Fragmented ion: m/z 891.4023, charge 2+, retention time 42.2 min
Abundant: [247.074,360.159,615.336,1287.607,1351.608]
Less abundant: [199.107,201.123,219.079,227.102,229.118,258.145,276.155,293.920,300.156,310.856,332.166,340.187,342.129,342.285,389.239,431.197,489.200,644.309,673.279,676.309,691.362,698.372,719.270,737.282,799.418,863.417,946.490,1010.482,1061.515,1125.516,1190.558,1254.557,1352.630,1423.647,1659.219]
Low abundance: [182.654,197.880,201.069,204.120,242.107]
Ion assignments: y2 +EK (276.155) | y3 +L (389.239) | y5 +PE (615.336) | y7 +TM[+15.9949] (863.417) | y8 +F (1010.482) | y9 +D (1125.516) | y10 +E (1254.557) | y11 +P (1351.608) | y11++ (676.309) | b2 +MD (247.074) | b3 +I (360.159) | b4 +A (431.197) | y2-H2O (258.145) | y6-CH4SO (698.372) | y7-CH4SO (799.418) | y8-CH4SO (946.490) | y9-CH4SO (1061.515) | y10-CH4SO (1190.558) | y11-CH4SO (1287.607) | y11-CH4SO++ (644.309) | a2 (219.079) | a3 (332.166) | internal-PE-CO (199.107) | internal-DI-CO (201.123) | internal-PE (227.102) | internal-DI (229.118) | internal-DIA (300.156) | internal-PEL (340.187) | internal-PED (342.129) | internal-PEDF (489.200) | internal-PEDFTM[+15.9949] (737.282)
Top hit: MDIAPEDFTM[+15.9949]PELEK, very high
Modifications: oxidation on M10
Calculated mass: 1780.7899 Da
Mass error: +0.1 ppm
Bonds covered: 10 of 14
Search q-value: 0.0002
Protein match: GTPase Obg (obg, Q8KAF0)
Position in protein: 282-296
Taxon: Chlorobaculum tepidum
Residues whose order the peaks leave open: M1-D2, T9-M10, P11-E12, E14-K15

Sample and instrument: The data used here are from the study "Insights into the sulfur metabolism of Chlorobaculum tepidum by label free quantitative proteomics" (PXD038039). Sample source (organism): Chlorobaculum tepidum TLS. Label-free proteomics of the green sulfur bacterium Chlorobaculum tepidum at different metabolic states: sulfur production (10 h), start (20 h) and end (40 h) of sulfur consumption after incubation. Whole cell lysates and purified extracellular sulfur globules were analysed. Sample details: material: extracellular sulfur globules; time: 40 hours post incubation. Protease used: trypsin. Frag. method: HCD.